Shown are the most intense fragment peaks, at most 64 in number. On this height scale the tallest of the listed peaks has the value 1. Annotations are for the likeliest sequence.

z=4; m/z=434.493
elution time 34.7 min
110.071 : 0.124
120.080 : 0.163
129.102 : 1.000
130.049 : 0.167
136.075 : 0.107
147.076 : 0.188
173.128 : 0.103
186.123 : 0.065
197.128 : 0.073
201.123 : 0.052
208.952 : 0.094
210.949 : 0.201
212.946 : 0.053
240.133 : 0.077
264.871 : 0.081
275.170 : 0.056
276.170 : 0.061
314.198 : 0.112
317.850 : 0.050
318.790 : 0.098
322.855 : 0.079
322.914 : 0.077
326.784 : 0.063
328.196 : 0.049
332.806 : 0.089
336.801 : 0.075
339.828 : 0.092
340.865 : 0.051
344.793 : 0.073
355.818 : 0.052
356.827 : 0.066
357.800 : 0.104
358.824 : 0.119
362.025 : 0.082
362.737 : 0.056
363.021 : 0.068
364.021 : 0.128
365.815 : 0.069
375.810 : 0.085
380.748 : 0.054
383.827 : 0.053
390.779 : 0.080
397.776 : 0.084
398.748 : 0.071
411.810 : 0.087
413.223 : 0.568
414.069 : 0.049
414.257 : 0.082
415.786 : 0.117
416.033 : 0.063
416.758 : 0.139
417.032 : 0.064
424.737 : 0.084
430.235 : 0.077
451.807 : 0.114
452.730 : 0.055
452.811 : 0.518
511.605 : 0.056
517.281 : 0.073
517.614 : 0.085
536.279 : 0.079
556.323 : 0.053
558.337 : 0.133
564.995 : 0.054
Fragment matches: 120.080 [immonium F], 130.049 [y1-17], 147.076 [y1], 186.123 [b2], 275.170 [y2], 328.196 [b6^2+], 430.235 [precursor-17^4+], 517.281 [y13^3+], 517.614 [y13^3+ 13C], 536.279 [y4], 556.323 [b5]
Top candidate: GKDRVVSLSEKNFKQ - 90%
Mods: none | Explained intensity: 14% | Bonds covered: 6 of 14 | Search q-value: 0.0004 | From protein: Calsequestrin-2 (CASQ2, O14958)

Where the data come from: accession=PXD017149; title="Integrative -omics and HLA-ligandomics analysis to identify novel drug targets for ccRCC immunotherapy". Species: Homo sapiens. Experimental condition: material: tumor tissue; clinical group: clear cell renal cell carcinoma; extract: HLA class II peptides (Tü39 and L243 immunoprecipitation). The workflow contained no protease digestion step. Instrument = LTQ Orbitrap; fragmentation = HCD.